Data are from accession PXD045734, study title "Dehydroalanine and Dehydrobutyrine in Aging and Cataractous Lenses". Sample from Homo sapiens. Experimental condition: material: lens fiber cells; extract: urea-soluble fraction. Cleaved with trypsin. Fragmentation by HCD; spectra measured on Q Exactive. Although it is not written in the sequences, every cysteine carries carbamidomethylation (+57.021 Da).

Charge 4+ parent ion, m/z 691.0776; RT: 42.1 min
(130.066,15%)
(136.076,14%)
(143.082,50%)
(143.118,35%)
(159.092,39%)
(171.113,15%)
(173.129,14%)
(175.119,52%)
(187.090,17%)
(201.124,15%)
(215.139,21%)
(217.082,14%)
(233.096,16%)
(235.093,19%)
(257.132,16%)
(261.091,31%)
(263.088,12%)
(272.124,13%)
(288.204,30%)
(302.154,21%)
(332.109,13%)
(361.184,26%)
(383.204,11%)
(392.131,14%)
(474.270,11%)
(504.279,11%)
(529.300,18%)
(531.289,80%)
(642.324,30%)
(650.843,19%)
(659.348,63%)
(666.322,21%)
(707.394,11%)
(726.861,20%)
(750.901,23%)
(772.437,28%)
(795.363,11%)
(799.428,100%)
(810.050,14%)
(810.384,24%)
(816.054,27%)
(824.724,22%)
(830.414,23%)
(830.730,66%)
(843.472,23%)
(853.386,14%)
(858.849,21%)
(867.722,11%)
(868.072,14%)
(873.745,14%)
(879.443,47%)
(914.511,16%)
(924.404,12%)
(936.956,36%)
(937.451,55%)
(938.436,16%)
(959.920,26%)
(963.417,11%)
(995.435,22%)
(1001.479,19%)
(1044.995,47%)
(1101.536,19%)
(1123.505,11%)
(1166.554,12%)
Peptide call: unidentified
Observed mass: 2760.281 Da